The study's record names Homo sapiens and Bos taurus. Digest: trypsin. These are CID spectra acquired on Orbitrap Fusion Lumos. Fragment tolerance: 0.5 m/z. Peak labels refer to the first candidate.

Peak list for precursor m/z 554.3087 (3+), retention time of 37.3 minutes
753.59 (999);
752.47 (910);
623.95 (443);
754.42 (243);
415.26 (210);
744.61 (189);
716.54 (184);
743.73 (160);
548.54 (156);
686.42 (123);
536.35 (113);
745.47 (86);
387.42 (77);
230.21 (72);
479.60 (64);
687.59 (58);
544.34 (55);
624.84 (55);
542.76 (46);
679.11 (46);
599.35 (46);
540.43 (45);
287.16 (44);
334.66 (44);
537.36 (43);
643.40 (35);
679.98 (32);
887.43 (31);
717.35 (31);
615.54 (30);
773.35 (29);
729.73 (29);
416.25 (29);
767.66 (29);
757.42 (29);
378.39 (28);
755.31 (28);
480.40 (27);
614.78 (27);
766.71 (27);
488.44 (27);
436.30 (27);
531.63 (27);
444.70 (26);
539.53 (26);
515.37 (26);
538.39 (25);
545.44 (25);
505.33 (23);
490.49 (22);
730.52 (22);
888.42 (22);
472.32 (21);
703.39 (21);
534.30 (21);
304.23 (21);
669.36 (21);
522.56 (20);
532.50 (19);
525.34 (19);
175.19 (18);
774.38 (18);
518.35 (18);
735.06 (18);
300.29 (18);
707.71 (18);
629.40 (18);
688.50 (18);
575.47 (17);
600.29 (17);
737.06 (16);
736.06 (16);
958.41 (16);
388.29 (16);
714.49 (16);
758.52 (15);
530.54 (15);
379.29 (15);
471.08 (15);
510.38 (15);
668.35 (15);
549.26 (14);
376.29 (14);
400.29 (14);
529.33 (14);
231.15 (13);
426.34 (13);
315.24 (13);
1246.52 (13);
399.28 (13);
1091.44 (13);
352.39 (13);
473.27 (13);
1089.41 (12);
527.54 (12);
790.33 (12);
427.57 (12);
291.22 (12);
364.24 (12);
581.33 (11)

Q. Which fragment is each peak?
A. 287.16 (b1), 415.26 (b2), 416.25 (b2 13C), 488.44 (y7++), 515.37 (y2-NH3), 548.54 (precursor-H2O+++), 599.35 (b4), 600.29 (b4 13C), 623.95 (y10++), 669.36 (b5-NH3), 686.42 (b5), 687.59 (b5 13C), 703.39 (y4), 743.73 (b11++), 757.42 (y5-NH3), 758.52 (y5-NH3 13C), 773.35 (b6), 774.38 (b6 13C), 887.43 (b7)

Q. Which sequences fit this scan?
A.
- (tmt)-GQPSSSNAGNK(tmt)R (prob. 99%)

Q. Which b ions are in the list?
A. b1, b2, b4, b5, b6, b7 and b11.

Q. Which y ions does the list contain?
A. y4, y7 and y10.